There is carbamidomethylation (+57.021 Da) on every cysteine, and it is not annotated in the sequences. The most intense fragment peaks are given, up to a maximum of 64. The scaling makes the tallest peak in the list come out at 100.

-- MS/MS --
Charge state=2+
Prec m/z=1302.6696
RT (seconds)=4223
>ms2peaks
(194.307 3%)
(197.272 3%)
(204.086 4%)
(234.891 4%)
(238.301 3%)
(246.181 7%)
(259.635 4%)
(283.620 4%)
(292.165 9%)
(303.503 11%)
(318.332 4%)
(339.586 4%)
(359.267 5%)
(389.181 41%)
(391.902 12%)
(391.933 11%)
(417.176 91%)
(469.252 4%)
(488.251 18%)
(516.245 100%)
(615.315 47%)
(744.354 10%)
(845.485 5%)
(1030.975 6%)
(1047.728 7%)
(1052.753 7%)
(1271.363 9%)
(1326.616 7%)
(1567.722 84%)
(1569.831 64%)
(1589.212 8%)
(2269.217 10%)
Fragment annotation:
246.181 → y(2)
359.267 → y(3)
1569.831 → y(14)
417.176 → b(4)
516.245 → b(5)
615.315 → b(6)
744.354 → b(7)
389.181 → a(4)
488.251 → a(5)
292.165 → int(YK)
Call: VN[-17.0265]GYVVEYKPLNATEWEQAAIVK [35%]

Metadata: The biological source of the sample is Schistosoma mansoni. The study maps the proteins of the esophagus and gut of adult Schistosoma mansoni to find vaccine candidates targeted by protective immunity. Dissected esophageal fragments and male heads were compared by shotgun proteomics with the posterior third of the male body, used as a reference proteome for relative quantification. Conditions of this sample: material: esophageal fragment; time: adult, 45 days after mouse infection. Protein digestion was performed with trypsin.